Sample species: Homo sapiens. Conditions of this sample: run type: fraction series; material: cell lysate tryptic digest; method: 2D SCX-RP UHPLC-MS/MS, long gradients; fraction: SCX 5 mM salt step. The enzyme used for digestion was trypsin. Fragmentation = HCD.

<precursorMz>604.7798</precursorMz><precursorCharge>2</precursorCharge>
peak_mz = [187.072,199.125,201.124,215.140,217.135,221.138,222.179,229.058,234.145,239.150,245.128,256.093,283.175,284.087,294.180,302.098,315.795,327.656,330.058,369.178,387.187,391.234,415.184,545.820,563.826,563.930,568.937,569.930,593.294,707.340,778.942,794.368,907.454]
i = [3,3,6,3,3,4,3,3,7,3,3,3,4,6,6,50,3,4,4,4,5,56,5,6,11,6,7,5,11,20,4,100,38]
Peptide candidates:
* N[Deamidated]GELSNSDPFK (99%)
Elemental formula: C51H77N13O21
Calculated mass: 1207.5357 Da
Error: +7.7 ppm
Matched intensity: 78%
Backbone bonds with an ion: 6 of 10
Organism: Homo sapiens
Observed mass: 1207.545 Da
Order not shown by the fragments: N1-E3, S7-D8, F10-K11
Fragment ions: 187.072 internal-GE; 201.124 internal-LS; 217.135 internal-PF-28; 245.128 internal-PF; 284.087 b3-18; 294.180 y2; 302.098 b3; 387.187 a4; 391.234 y3; 415.184 b4; 593.294 y5; 707.340 y6; 794.368 y7; 907.454 y8